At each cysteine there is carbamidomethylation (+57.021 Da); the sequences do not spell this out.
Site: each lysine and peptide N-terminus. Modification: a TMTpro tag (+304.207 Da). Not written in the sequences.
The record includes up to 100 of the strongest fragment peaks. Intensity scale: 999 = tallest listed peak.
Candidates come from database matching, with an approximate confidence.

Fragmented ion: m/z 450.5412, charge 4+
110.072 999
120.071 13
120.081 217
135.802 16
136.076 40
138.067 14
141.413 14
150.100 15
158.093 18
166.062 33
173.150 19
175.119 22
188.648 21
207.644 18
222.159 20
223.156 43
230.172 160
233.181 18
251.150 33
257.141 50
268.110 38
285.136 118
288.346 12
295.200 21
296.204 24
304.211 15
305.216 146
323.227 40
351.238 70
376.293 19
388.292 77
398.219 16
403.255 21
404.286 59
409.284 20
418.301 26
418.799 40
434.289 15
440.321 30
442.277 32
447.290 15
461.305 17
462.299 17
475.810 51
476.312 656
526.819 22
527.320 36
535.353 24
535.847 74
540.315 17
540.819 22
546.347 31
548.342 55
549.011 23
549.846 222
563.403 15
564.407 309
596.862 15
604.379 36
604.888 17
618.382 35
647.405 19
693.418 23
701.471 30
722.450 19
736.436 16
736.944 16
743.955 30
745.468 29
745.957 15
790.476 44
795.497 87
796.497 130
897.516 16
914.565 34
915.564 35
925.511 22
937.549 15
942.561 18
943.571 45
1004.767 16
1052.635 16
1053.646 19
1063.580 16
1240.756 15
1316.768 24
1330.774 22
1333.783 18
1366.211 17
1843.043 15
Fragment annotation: y2 564.407, y3 701.471, y3++ 351.238, b1 404.286, b2++ 418.799, b3++ 476.312, b4++ 549.846, b5++ 618.382, a1 376.293, int(HL-CO) 223.156, int(HL) 251.150, int(FH-CO) 257.141, int(FH) 285.136, int(FHL) 398.219, int(KD) 548.342, immonium H 110.072, immonium F 120.081, tag ion 305.216
Top hit: VKDFHLK 98%
Modified residues: only the fixed ones
Calculated mass: 1798.1287 Da
Explained intensity: 60%
Bond coverage: 5 of 6
From protein: Alanine aminotransferase 2 (Gpt2, Q8BGT5)
Organism: Mus musculus
Neutral mass: 1798.136 Da
Residues the ladder does not order: L6-K7

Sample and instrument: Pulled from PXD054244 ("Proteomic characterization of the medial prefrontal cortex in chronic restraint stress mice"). Sample organism: Mus musculus. Chronic restraint stress was used to model depression in mice, and proteins of the medial prefrontal cortex were compared between stressed and control mice by TMT-labelled quantitative proteomics. Differential proteins were analysed for functional enrichment, pointing to synaptic function, autophagy and Wnt2b/beta-catenin signalling. Digestion of the proteins employed trypsin. Analysis was carried out on Orbitrap Fusion Lumos.